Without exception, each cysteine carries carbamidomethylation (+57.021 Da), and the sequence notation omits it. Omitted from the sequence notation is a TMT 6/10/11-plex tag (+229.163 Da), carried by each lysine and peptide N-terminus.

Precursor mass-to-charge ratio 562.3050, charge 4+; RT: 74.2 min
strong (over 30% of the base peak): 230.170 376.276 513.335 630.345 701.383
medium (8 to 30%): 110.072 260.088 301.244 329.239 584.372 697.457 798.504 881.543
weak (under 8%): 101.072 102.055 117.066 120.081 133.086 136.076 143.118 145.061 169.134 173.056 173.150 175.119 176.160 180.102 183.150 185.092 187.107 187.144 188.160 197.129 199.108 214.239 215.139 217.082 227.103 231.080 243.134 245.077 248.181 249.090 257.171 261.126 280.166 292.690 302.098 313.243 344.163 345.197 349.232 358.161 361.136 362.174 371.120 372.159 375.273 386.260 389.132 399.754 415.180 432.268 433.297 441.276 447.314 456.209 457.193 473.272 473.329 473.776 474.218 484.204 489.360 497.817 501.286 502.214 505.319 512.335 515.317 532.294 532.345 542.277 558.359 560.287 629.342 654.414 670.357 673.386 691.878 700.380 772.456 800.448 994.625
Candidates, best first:
* VWDAVSGDELM(ox)TLAHK: high
PTMs: oxidation on M11 | Formula: C94[13C]8H162N22[15N]2O30S | Monoisotopic mass: 2245.1818 Da | Share of listed intensity explained: 81% | Backbone bonds with an ion: 11 of 15 | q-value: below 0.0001 | Source protein: Serine-threonine kinase receptor-associated protein (Strap, Q9Z1Z2) | Protein positions: 85-100 | Stretches of unproven order: S6-L10
Fragment annotation:
376.276,y(1)+ +K
513.335,y(2)+ +H
257.171,y(2)++
584.372,y(3)+ +A
292.690,y(3)++
697.457,y(4)+ +L
349.232,y(4)++
798.504,y(5)+ +T
399.754,y(5)++
473.272,y(6)++ +M(ox)
329.239,b(1)+ +V
515.317,b(2)+ +W
630.345,b(3)+ +D
701.383,b(4)+ +A
800.448,b(5)+ +V
881.543,y(6)-CH4SO+
441.276,y(6)-CH4SO++
994.625,y(7)-CH4SO+
301.244,a(1)+
673.386,a(4)+
772.456,a(5)+
117.066,SG-CO internal
145.061,SG internal
173.056,GD internal
187.107,VS internal
187.144,TL-CO internal
197.129,TL-H2O internal
215.139,TL internal
217.082,DE-CO internal
231.080,M(ox)T-H2O internal
243.134,EL internal
245.077,DE internal
249.090,M(ox)T internal
260.088,SGD internal
261.126,LM(ox) internal
302.098,GDE internal
344.163,LM(ox)T-H2O internal
358.161,DEL internal
362.174,LM(ox)T internal
389.132,SGDE internal
415.180,GDEL internal
102.055,Imm-E
110.072,Imm-H
230.170,tag ion
473.776,y(6)++ iso1

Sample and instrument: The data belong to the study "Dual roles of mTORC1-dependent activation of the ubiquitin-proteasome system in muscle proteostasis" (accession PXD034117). Sample from Mus musculus. Recorded for this sample: material: skeletal muscle. The protease here was trypsin. Data acquired on Q Exactive HF.